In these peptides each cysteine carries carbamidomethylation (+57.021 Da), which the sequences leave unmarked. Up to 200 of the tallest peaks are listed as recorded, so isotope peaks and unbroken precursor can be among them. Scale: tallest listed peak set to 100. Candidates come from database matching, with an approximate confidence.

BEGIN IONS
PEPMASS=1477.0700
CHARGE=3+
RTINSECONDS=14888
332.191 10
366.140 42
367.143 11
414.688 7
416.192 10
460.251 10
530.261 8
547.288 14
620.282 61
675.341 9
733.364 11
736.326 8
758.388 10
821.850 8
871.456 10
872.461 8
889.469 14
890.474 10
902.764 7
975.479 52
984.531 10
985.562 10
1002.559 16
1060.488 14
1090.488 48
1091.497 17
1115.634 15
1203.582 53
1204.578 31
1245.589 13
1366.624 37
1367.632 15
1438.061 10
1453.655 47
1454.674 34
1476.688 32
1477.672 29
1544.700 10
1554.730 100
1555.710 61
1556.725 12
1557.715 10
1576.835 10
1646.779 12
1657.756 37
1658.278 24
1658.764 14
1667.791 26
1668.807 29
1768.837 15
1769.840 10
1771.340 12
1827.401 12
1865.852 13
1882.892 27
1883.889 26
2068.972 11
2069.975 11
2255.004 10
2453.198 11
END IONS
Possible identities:
#1 GFTQLQTLILPQHVN(+0.98)CPGGINAWNTITSYIDNQICQGQK (35%)
#2 GFTQLQTLILPQHVNCPGGIN(+0.98)AWNTITSYIDNQICQGQK (30%)
#3 GFTQLQTLILPQ(+0.98)HVNCPGGINAWNTITSYIDNQICQGQK (30%)
These differ only in where the modification sits.
Protein: All-trans retinoic acid-induced differentiation factor (ATRAID, Q6UW56) | Residues: 115-153 | Taxon: Homo sapiens | Observed mass: 4428.188 Da
Peaks accounted for, assuming the first: 332.191 -> y3, 460.251 -> y4, 620.282 -> y5, 733.364 -> y6, 975.479 -> y8, 1090.488 -> y9, 1203.582 -> y10, 1366.624 -> y11, 1453.655 -> y12, 1554.730 -> y13, 1667.791 -> y14, 1768.837 -> y15, 1882.892 -> y16, 2068.972 -> y17, 1657.756 -> y29^2, 1827.401 -> y32^2, 547.288 -> b5, 675.341 -> b6, 889.469 -> b8, 1002.559 -> b9, 1115.634 -> b10, 1865.852 -> y16-NH3, 416.192 -> b4-H2O, 530.261 -> b5-NH3, 758.388 -> b7-H2O, 871.456 -> b8-H2O, 984.531 -> b9-H2O, 872.461 -> b8-H2O iso1, 890.474 -> b8 iso1, 1091.497 -> y9 iso1, 1204.578 -> y10 iso1, 1367.632 -> y11 iso1, 1668.807 -> y14 iso1, 1769.840 -> y15 iso1, 1883.889 -> y16 iso1, 2069.975 -> y17 iso1

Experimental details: The sample originates from Homo sapiens. Conditions of this sample: strain: OVISE; material: cultured cells; genotype: ARID1A mutant with tet-inducible wild-type ARID1A; treatment: vehicle (DMSO); time: 96 h; medium: RPMI 1640 with 10% fetal calf serum. The proteins were cleaved with trypsin. The method of fragmentation was HCD.